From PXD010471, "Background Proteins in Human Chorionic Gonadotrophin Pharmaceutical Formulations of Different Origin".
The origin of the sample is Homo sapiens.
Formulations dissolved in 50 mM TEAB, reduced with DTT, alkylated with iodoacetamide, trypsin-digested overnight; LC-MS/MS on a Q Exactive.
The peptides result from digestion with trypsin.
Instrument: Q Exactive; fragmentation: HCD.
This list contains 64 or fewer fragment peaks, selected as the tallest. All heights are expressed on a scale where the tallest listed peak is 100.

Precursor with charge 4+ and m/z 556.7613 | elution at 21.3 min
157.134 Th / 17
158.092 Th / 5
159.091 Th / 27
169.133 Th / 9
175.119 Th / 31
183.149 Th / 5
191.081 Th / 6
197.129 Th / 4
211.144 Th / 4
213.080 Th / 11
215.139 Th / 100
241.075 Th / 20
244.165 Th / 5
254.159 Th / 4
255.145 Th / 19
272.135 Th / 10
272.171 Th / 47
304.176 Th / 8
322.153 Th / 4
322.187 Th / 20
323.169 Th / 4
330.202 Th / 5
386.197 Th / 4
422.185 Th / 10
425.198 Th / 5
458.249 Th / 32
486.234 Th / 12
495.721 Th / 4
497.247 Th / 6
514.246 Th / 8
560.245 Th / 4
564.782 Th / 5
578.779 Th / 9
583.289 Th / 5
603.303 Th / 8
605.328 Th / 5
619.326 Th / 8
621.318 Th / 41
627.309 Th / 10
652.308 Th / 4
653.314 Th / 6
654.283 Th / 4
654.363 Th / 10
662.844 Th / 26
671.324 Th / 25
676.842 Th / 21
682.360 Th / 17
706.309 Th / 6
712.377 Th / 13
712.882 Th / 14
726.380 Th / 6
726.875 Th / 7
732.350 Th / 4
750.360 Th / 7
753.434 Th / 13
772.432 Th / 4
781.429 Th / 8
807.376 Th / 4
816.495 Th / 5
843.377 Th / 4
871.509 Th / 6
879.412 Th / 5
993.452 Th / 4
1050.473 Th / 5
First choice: AIHCPRPHDFENGEYWPR
Confidence: 99%
Chemical formula: C100H138N30O27S
Calculated monoisotopic mass: 2223.0068 Da
Error: +4.2 ppm
Backbone bonds with an ion: 11 of 17
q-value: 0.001
Protein: Complement factor B (CFB, P00751)
Residues: 100-117
Order not fixed by the main ion series: A1-H3, P5-D9
Fragment annotation: 272.171 (y2+) | 621.318 (y4+) | 458.249 (y3+) | 175.119 (y1+) | 159.091 (immonium W) | 322.187 (b3+) | 255.145 (y2-NH3+) | 157.134 (a2+) | 578.779 (b10-H2O++) | 304.176 (b3-H2O+) | 603.303 (y4-H2O+) | 514.246 (b9++) | 750.360 (y5+) | 425.198 (b4+) | 158.092 (y1-NH3+) | 1050.473 (y8+) | 652.308 (b11++) | 732.350 (y5-H2O+) | 807.376 (y6+) | 254.159 (y2-H2O+) | 843.377 (y13-NH3++)